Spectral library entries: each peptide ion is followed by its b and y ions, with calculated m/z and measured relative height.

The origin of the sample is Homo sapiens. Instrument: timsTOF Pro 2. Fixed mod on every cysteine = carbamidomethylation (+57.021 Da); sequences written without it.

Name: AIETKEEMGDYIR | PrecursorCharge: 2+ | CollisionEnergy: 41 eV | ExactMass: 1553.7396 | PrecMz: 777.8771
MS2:
> [754.355, 1.00] "y6"
> [1012.440, 0.86] "y8"
> [801.399, 0.85] "b7"
> [451.266, 0.78] "y3"
> [1140.535, 0.72] "y9"
> [623.315, 0.71] "y5"
> [1104.488, 0.62] "b10"
> [883.398, 0.58] "y7"
> [1267.551, 0.58] "b11"
> [1380.635, 0.57] "b12"
> [932.439, 0.53] "b8"
> [1241.583, 0.52] "y10"
> [1370.626, 0.52] "y11"
> [415.219, 0.10] "b4"
> [672.356, 0.10] "b6"
> [989.461, 0.10] "b9"

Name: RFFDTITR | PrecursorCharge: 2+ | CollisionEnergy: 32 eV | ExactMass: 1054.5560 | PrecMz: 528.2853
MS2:
> [605.325, 1.00] "y5"
> [899.462, 0.82] "y7"
> [881.452, 0.70] "b7"
> [752.394, 0.58] "y6"
> [490.298, 0.53] "y4"
> [780.404, 0.48] "b6"
> [667.320, 0.45] "b5"
> [566.272, 0.44] "b4"

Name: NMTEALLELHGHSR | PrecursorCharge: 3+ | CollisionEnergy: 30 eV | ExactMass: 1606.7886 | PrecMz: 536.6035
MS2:
> [681.860, 1.00] "y12++"
> [706.374, 0.56] "y6"
> [593.290, 0.45] "y5"
> [631.336, 0.44] "y11++"
> [474.754, 0.41] "y8++"
> [531.296, 0.31] "y9++"
> [566.815, 0.29] "y10++"
> [399.210, 0.28] "y3"
> [353.691, 0.26] "y6++"
> [747.380, 0.26] "y13++"
> [773.386, 0.26] "b7"
> [456.231, 0.22] "y4"
> [948.501, 0.21] "y8"
> [1132.622, 0.18] "y10"
> [835.417, 0.16] "y7"

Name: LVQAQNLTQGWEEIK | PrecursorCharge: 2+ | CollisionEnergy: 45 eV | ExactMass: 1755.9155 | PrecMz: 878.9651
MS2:
> [654.357, 1.00] "b6"
> [412.255, 0.44] "b4"
> [1239.648, 0.43] "b11"
> [761.383, 0.36] "y6"
> [990.489, 0.33] "y8"
> [341.218, 0.31] "b3"
> [1217.616, 0.28] "y10"
> [889.441, 0.24] "y7"
> [1053.569, 0.22] "b10"
> [1103.573, 0.19] "y9"
> [767.441, 0.19] "b7"
> [518.282, 0.18] "y4"
> [540.314, 0.15] "b5"
> [868.489, 0.14] "b8"
> [1345.675, 0.12] "y11"
> [1416.712, 0.10] "y12"
> [1544.770, 0.04] "y13"

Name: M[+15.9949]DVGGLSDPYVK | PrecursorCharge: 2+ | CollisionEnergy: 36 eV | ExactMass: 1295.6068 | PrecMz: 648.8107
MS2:
> [935.483, 1.00] "y9"
> [263.070, 0.49] "b2"
> [621.324, 0.39] "y5"
> [362.138, 0.33] "b3"
> [676.297, 0.32] "b7"
> [708.356, 0.28] "y6"
> [791.324, 0.28] "b8"
> [506.297, 0.27] "y4"
> [1034.552, 0.26] "y10"
> [821.440, 0.21] "y7"
> [1149.579, 0.14] "y11"
> [878.462, 0.13] "y8"
> [888.377, 0.11] "b9"

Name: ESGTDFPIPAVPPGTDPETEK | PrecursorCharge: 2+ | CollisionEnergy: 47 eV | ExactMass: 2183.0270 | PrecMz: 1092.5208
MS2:
> [1114.542, 1.00] "b11"
> [1070.500, 0.90] "y10"
> [876.395, 0.69] "y8"
> [847.383, 0.44] "b8"
> [603.298, 0.41] "y5"
> [637.246, 0.33] "b6"
> [1169.568, 0.24] "y11"
> [819.373, 0.22] "y7"
> [973.447, 0.22] "y9"
> [718.325, 0.21] "y6"
> [1547.795, 0.19] "y15"
> [1337.658, 0.18] "y13"
> [1015.473, 0.13] "b10"
> [734.299, 0.08] "b7"
> [944.436, 0.08] "b9"
> [1581.743, 0.04] "b16"